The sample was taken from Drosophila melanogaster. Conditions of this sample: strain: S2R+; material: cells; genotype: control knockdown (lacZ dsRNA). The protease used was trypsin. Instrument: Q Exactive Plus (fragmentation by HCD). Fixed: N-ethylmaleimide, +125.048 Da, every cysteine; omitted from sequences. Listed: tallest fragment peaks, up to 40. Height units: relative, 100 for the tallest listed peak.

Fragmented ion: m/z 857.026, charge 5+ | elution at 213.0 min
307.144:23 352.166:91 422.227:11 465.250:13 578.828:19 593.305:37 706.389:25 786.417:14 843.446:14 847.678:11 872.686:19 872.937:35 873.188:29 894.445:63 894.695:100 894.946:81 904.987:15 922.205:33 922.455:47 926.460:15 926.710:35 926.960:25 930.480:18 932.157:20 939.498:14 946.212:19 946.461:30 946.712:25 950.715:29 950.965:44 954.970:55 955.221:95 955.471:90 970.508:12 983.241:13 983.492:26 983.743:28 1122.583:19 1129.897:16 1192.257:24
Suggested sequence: GFFINQSTDDTFNPKPDNPSHLSHSLIDLLSHISPSFR, probability 0.90
Formula: C192H286N52O60; Monoisotopic mass: 4280.0927 Da; Share of listed intensity explained: 23%; Backbone bonds with an ion: 11 of 37; From protein: Protein clueless (clu, A1ZAB5); Observed mass: 4280.094 Da; Residues whose order the peaks leave open: G1-F3, N5-Q6, S7-N13, P14-D17, N18-L22, S23-D28, S34-R38
Annotation:
593.31	y_5
706.39	y_6
843.45	y_7
422.23	y_7^2+
930.48	y_8
578.83	y_10^2+
904.99	y_16^2+
786.42	y_21^3+
932.16	y_25^3+
1192.26	y_32^3+
352.17	b_3
465.25	b_4